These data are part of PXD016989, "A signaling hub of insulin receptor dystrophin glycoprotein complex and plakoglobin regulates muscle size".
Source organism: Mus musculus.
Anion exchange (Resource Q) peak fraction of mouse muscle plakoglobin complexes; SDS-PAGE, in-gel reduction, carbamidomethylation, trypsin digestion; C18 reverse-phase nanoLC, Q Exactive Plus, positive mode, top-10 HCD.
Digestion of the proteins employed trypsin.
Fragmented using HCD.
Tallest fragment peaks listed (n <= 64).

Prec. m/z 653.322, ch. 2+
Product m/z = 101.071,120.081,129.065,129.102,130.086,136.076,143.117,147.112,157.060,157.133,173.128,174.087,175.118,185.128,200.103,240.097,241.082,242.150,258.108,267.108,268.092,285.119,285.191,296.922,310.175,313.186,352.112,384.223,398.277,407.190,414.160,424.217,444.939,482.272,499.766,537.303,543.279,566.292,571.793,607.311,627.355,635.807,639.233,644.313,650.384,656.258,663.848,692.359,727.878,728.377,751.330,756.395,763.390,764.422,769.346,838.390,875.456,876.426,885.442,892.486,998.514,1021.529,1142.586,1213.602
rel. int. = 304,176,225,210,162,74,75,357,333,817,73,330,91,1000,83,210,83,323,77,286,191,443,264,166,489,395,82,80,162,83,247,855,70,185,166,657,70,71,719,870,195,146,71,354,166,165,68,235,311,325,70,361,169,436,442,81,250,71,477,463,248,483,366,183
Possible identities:
1. (fo)-QQEQNIINYK (fairly confident, 90%)
Modifications: formylation on the N-terminus
Chemical formula: C56H88N16O20
Calculated monoisotopic mass: 1304.6361 Da
Bond coverage: 9 of 9
Protein: Alpha-actinin-3 (Actn3, O88990)
Residues: 686-695
Order not shown by the fragments: none
Fragment annotation: 147.112 is y1, 310.175 is y2, 424.217 is y3, 537.303 is y4, 650.384 is y5, 764.422 is y6, 892.486 is y7, 1021.529 is y8, 157.060 is b1, 285.119 is b2, 414.160 is b3, 656.258 is b5, 769.346 is b6, 129.102 is y1-18, 130.086 is y1-17, 407.190 is y3-17, 875.456 is y7-17, 566.292 is y9-18^2, 267.108 is b2-18, 268.092 is b2-17, 639.233 is b5-17, 751.330 is b6-18, 129.065 is a1, 644.313 is prec-18^2, 240.097 is int QE-18, 258.108 is int QE, 101.071 is imm(Q), 136.076 is imm(Y)